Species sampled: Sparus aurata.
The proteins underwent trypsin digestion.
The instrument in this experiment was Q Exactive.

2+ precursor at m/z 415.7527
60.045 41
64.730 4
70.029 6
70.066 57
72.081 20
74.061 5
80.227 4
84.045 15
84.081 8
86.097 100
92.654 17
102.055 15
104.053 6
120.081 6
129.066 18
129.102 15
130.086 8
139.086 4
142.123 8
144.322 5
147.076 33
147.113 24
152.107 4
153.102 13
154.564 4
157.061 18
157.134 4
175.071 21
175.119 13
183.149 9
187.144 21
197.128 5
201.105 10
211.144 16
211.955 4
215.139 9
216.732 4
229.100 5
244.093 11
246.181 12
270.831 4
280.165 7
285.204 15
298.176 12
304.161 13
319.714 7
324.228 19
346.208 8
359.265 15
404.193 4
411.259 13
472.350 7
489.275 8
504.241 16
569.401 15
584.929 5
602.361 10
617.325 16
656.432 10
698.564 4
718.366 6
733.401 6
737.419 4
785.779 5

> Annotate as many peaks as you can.
86.097: imm(L/I); 70.066: imm(P); 60.045: a1; 147.076: a2; 147.113: y1; 175.071: b2; 72.081: imm(V); 324.228: PII internal; 157.061: b2-H2O; 211.144: PI internal; 569.401: y5; 359.265: y3; 129.102: y1-H2O; 285.204: y5++; 411.259: SPII internal; 298.176: SPI internal; 246.181: y2; 244.093: b3-H2O; 656.432: y6; 183.149: PI-CO internal; 130.086: y1-NH3; 84.081: imm(K-NH3); 472.350: y4; 280.165: SPI-H2O internal; 319.714: y6-H2O++

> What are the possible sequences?
SSSPIIVK - 99%

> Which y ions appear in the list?
y1, y2, y3, y4, y5 and y6.

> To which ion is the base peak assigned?
That peak, m/z 86.097, is imm(L/I): the immonium ion of leucine or isoleucine.

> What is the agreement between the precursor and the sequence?
theoretical_mz=415.7527; error=-0.1 ppm.

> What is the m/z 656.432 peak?
Ion y6 is the peak at m/z 656.432: the last 6 residues (SPIIVK), charge 1+.